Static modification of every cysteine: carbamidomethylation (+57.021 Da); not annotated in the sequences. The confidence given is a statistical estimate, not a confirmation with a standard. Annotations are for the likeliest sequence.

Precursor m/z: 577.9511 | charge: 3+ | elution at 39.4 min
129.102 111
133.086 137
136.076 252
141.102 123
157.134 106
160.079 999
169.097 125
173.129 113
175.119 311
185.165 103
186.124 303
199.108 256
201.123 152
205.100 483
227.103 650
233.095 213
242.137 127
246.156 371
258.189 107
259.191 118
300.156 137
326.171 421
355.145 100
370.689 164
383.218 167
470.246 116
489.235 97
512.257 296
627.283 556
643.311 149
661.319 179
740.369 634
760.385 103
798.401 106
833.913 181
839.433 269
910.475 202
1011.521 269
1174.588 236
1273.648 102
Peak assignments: {"y1": 175.12, "y3": 383.22, "y4": 512.26, "y5": 627.28, "y6": 740.37, "y6^2": 370.69, "y7": 839.43, "y8": 910.48, "y9": 1011.52, "y10": 1174.59, "y11": 1273.65, "b2": 233.10, "a2": 205.10, "int. TP": 199.11, "int. PE": 227.10, "int. PEV": 326.17, "int. PEVY": 489.24, "int. PEVYTA": 661.32, "immonium Y": 136.08}
Putative peptide: MTPEVYTAVIDEAHR 99%
Molecular formula: C75H118N20O25S
Explained intensity: 60%
Backbone bonds with an ion: 11 of 14
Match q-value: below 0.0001
Protein match: M38 (Beta-aspartyl dipeptidase) family protein (MXAN_2373, Q1D9T0)
Protein positions: 226-240
Order not shown by the fragments: M1-T2, P3-E4, A13-H14

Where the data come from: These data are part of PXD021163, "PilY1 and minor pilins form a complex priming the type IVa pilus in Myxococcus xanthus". The sample under study is from Myxococcus xanthus DK 1622. The protein sample was treated with trypsin for digestion. The instrument used was Q Exactive.